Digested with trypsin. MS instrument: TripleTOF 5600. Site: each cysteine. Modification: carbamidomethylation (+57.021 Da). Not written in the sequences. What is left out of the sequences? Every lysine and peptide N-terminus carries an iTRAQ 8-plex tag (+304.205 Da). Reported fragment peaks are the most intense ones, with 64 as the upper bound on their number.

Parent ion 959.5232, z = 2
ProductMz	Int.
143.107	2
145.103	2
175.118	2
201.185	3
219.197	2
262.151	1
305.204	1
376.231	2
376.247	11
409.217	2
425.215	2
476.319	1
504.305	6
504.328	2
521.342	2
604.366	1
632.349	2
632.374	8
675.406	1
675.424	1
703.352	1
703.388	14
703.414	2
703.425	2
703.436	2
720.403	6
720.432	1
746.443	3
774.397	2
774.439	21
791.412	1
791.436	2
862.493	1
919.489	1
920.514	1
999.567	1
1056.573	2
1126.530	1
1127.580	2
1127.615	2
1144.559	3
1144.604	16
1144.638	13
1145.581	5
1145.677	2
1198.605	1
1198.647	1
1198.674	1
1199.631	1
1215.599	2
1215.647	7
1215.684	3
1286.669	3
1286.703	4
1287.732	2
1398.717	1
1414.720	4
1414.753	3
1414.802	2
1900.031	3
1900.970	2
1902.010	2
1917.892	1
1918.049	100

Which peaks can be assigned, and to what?
175.118 -> y1 +R | 262.151 -> y2 +S | 409.217 -> y3 +F | 720.403 -> y6 +PTI | 791.436 -> y7 +A | 862.493 -> y8 +A | 919.489 -> y9 +G | 1144.604 -> y11 +PQ | 1215.647 -> y12 +A | 1286.669 -> y13 +A | 1414.753 -> y14 +Q | 376.247 -> b1 +A | 504.305 -> b2 +Q | 632.374 -> b3 +Q | 703.414 -> b4 +A | 774.439 -> b5 +A | 999.567 -> b7 +PQ | 1056.573 -> b8 +G | 1127.615 -> b9 +A | 1198.647 -> b10 +A | 703.388 -> y6-NH3 | 1127.580 -> y11-NH3 | 1198.605 -> y12-NH3 | 476.319 -> a2 | 604.366 -> a3 | 675.406 -> a4 | 746.443 -> a5 | 1918.049 -> p | 425.215 -> internal-PQGAA

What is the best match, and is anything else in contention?
#1 AQQAAPQGAAPTIFSR (prob. 0.99)

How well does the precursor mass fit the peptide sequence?
Compared with the calculated m/z (959.5260), the error amounts to -3.0 ppm.

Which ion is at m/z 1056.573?
The identity of the m/z 1056.573 peak is b8: the first 8 residues (AQQAAPQG), charge 1+.